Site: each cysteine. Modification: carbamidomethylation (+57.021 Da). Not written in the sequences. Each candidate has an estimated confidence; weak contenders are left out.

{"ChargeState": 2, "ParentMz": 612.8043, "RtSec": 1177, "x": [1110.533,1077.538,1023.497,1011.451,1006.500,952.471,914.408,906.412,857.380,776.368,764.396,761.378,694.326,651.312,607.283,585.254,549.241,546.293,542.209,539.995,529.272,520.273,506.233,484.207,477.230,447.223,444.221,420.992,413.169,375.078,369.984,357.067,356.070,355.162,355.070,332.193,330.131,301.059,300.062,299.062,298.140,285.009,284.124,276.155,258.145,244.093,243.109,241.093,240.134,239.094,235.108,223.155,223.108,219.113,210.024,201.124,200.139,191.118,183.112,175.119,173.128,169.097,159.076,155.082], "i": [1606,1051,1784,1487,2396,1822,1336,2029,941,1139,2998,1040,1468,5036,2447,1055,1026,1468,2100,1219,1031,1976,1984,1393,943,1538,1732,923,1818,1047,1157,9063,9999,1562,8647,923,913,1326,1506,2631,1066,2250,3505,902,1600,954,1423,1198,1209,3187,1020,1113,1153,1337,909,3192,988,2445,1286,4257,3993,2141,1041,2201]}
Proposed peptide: FANQIMSTGQK, fairly high
Mods: none | Explained intensity: 15% | Bond coverage: 6 of 10 | Residues the ladder does not order: N3-Q4, S7-T8, G9-K11
Matched peaks: 191.12 (a2), 219.11 (b2), 258.15 (y2-17), 332.19 (y3), 520.27 (y5), 651.31 (y6), 764.40 (y7), 1006.50 (y9), 1077.54 (y10)

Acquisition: The sample comes from Nicotiana benthamiana. Conditions of this sample: material: leaf; treatment: biotin labelling; time: 2 h; extract: streptavidin enrichment of biotinylated proteins. Digestion: trypsin. Mass spectrometer: Q Exactive. Fragmentation method: HCD.